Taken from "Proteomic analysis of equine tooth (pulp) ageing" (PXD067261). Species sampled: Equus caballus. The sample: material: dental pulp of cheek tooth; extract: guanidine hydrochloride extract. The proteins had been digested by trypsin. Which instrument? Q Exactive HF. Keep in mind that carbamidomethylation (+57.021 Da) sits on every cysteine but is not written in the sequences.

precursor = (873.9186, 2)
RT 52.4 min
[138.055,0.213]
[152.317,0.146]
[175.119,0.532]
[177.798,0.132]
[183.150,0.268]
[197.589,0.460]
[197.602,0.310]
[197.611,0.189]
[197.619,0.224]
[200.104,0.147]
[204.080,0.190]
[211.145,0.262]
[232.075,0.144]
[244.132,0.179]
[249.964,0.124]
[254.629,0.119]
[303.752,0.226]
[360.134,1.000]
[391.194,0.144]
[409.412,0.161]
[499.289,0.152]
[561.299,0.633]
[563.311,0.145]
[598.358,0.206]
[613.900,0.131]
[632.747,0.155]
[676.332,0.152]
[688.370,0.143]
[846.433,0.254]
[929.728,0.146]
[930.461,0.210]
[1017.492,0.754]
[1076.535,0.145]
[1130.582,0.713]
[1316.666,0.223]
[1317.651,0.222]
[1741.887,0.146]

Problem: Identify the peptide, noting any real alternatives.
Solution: CAQAWLSNQAAELER, 99%

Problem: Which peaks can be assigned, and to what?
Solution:
- 175.119: y1
- 688.370: y6
- 930.461: y8
- 1017.492: y9
- 1130.582: y10
- 1316.666: y11
- 232.075: b2
- 360.134: b3
- 204.080: a2
- 200.104: int AQ
Probably mixed in: VDKGVVPLAGTDGETTTQGLDGLSER, charge 3, m/z 872.45; its peaks: y3 391.194, b5 499.289, y5 561.299, b6 598.358, y6 676.332, y8 846.433